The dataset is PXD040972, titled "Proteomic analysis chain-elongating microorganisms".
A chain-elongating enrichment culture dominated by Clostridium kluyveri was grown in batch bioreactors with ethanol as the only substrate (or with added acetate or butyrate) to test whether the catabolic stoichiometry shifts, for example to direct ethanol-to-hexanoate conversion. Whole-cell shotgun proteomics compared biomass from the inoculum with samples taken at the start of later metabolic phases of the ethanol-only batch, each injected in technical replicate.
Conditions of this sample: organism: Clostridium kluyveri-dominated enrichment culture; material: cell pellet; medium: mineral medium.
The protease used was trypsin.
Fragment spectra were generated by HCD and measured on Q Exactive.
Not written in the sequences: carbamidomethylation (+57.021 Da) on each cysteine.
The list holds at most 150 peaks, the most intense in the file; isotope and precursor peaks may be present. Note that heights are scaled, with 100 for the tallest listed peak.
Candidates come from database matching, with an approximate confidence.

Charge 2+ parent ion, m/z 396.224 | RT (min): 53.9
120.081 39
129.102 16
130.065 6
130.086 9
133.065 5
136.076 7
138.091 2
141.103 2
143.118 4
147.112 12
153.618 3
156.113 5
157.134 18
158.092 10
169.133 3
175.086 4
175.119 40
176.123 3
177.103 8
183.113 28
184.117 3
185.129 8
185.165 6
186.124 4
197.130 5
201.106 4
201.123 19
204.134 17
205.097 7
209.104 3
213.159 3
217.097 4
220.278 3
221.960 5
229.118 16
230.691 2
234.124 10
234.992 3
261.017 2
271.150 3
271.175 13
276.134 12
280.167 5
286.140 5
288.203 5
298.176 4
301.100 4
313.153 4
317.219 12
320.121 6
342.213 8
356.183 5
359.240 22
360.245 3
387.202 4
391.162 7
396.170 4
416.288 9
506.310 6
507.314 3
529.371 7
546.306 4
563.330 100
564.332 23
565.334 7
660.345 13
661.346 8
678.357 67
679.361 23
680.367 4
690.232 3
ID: LN[+0.9840]GFALR
How sure: 0.99
Elemental formula: C36H58N10O10; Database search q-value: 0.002; Precursor neutral mass: 790.433 Da
Ions assigned:
120.08	imm(F)
157.13	int AL-CO
158.09	y1-NH3
175.12	y1
176.12	y1 isotope
177.10	int GF-CO
185.13	int AL
201.12	a2
205.10	int GF
229.12	b2
271.18	y2-NH3
276.13	int GFA
286.14	b3
288.20	y2
342.21	y3-NH3
359.24	y3
360.25	y3 isotope
391.16	int N[+0.9840]GFA
506.31	y4
507.31	y4 isotope
546.31	y5-NH3
563.33	y5
564.33	y5 isotope
565.33	y5 2nd isotope
678.36	y6
679.36	y6 isotope
680.37	y6 2nd isotope